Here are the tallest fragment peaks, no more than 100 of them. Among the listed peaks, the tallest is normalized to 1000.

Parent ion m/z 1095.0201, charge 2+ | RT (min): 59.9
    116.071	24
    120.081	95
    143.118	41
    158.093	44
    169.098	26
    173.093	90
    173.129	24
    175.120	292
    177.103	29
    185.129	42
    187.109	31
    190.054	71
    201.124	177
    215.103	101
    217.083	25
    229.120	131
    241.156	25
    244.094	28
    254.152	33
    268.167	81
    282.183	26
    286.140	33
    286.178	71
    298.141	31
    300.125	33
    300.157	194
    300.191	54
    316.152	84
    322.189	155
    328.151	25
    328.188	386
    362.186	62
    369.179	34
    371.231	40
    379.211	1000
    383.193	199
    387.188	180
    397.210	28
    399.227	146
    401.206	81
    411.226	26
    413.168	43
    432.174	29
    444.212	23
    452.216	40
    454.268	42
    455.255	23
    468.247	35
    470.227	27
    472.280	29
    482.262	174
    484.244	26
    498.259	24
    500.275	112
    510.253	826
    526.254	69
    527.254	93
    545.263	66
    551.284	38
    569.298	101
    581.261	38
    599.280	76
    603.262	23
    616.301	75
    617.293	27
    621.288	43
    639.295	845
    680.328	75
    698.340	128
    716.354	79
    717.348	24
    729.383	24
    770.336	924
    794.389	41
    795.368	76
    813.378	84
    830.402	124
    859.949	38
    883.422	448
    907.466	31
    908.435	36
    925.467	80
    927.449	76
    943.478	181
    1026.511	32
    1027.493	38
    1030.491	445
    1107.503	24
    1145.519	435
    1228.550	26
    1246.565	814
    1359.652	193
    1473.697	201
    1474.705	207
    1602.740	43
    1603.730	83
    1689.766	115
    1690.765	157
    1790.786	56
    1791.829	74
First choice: VDIATSENLTDFLMEMGFR [high, 99%]
PTMs: none
Calculated monoisotopic mass: 2188.0180 Da
Explained intensity: 80%
Backbone bonds with an ion: 17 of 18
Precursor neutral mass: 2188.026 Da
Stretches of unproven order: V1-D2
Fragment ions:
| m/z | ion |
|---|---|
| 379.211 | y3 |
| 770.336 | y6 |
| 639.295 | y5 |
| 510.253 | y4 |
| 1246.565 | y10 |
| 883.422 | y7 |
| 1030.491 | y8 |
| 1145.519 | y9 |
| 328.188 | b3 |
| 175.120 | y1 |
| 1474.705 | y12 isotope |
| 1473.697 | y12 |
| 300.157 | internal DIA |
| 1359.652 | y11 |
| 943.478 | b9 |
| 201.124 | internal DI-CO |
| 482.262 | b5-H2O |
| 1690.765 | y14 isotope |
| 322.189 | y2 |
| 399.227 | b4 |
| 229.120 | internal DI |
| 698.340 | b7-H2O |
| 1689.766 | y14 |
| 500.275 | b5 |
| 569.298 | b6-H2O |
| 215.103 | b2 |
| 120.081 | immonium F |
| 173.093 | internal AT |
| 268.167 | internal IAT-H2O |
| 401.206 | internal DIAT |
| 925.467 | b9-H2O |
| 716.354 | b7 |
| 680.328 | y11 2+ |
| 286.178 | internal IAT |
| 362.186 | y3-NH3 |
| 300.191 | a3 |
| 158.093 | y1-NH3 |
| 1602.740 | y13 |
| 621.288 | y5-H2O |
| 185.129 | internal IA |
| 371.231 | a4 |
| 1027.493 | b10-NH3 |
| 1026.511 | b10-H2O |
| 187.109 | a2 |
| 472.280 | a5 |
| 432.174 | internal TSEN |
| 244.094 | internal EN |
| 1228.550 | y10-H2O |
| 217.083 | internal SE |
| 444.212 | internal SENL |

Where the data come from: The sample material stems from Homo sapiens. The experiment used HCD for fragmentation.